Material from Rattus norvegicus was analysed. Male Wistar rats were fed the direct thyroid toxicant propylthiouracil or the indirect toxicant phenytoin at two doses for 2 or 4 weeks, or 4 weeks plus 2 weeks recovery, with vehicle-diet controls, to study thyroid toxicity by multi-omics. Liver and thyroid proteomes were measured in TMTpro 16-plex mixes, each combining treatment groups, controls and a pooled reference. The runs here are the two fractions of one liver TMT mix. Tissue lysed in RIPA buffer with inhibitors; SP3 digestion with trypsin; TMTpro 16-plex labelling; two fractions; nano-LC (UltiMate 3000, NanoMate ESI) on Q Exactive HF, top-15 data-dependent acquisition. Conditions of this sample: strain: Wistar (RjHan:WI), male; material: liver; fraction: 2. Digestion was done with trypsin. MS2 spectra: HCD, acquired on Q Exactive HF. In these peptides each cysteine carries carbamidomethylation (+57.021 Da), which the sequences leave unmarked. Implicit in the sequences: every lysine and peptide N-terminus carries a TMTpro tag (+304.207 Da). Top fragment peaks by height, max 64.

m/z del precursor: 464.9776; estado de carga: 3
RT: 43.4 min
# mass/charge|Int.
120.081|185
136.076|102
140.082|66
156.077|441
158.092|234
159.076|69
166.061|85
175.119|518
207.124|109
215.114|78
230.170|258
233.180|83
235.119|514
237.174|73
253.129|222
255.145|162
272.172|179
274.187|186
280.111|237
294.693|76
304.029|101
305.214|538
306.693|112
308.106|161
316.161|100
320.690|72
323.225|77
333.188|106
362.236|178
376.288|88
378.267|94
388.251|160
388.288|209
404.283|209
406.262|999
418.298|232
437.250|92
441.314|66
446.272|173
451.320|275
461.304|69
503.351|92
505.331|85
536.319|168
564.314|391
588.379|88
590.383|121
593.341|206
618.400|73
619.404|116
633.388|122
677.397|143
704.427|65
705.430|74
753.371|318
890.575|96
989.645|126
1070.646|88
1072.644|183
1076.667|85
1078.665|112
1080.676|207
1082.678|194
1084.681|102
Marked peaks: y1 175.12, y2 272.17, y5 890.58, y6 989.65, b1 404.28, b2 503.35, b3 590.38, y1-NH3 158.09, y2-NH3 255.15, a1 376.29, cleaved tag 305.21
Sequence: VVSVKPR (highly likely); or VTKLAPR (less likely)
Different peptides fit this precursor.
Modifications: only the fixed ones
Calculated mass: 1391.9110 Da
Matched intensity: 21%
Bonds covered: 5 of 6
Residues whose order the peaks leave open: V4-K5